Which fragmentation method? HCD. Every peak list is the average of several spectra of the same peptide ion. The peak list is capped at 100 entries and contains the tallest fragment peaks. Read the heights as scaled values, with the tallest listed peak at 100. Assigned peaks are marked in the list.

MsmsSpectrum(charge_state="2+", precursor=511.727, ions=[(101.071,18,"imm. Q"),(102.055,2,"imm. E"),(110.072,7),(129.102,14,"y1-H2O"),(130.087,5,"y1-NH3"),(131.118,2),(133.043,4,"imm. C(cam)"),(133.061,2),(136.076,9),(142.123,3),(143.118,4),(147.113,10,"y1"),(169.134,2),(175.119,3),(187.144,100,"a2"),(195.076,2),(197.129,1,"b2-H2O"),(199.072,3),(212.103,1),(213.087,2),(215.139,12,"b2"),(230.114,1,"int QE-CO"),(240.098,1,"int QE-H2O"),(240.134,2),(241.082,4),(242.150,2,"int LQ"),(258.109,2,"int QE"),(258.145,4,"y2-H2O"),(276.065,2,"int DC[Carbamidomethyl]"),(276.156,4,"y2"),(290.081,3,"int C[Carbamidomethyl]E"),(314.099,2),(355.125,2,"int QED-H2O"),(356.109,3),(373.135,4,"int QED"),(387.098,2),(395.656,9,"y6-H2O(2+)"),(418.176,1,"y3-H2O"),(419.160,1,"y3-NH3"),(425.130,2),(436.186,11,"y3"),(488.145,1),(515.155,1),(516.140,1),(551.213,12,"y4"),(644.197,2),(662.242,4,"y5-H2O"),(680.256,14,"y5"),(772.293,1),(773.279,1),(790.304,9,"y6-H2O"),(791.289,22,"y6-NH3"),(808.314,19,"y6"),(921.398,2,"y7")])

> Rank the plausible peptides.
- TLQEDC[Carbamidomethyl]EK [99%]

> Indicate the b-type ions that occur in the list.
b2.

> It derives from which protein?
Pantothenate synthetase (panC, P31663), residues 74 to 81.